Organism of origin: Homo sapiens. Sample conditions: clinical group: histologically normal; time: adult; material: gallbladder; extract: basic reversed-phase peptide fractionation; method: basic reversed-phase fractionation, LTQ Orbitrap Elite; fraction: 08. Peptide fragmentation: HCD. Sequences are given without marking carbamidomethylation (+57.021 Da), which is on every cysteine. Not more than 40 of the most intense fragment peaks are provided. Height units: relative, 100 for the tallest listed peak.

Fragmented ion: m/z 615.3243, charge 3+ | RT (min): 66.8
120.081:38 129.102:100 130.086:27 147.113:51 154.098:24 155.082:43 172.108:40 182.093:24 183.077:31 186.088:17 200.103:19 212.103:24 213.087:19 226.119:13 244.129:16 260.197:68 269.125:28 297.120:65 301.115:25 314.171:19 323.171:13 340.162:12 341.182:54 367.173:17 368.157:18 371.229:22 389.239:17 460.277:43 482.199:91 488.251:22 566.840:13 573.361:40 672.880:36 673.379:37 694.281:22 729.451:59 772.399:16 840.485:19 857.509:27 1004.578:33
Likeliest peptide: QAGGADPDKFQGVIAELK
Conf.: very strong
Runners-up: n/a
Elemental formula: C81H130N22O27
Precursor error: +1.9 ppm
Bond coverage: 11 of 17
Protein's organism: Homo sapiens
Measured neutral mass: 1842.951 Da
Fragment assignments: y1 (147.11), y2 (260.20), y3 (389.24), y4 (460.28), y5 (573.36), y7 (729.45), y8 (857.51), y9 (1004.58), y10++ (566.84), y12++ (672.88), b2 (200.10), y1-H2O (129.10), y1-NH3 (130.09), y3-H2O (371.23), y8-NH3 (840.49), b2-H2O (182.09), b2-NH3 (183.08), b4-NH3 (297.12), b5-H2O (367.17), b5-NH3 (368.16), b6-H2O (482.20), b8-H2O (694.28), a2 (172.11), int QG (186.09), int DP (213.09), int DK (244.13), int GGAD (301.12), int IAE (314.17), int PDK (341.18), int PDKF (488.25), immonium F (120.08), y12++ isotope (673.38)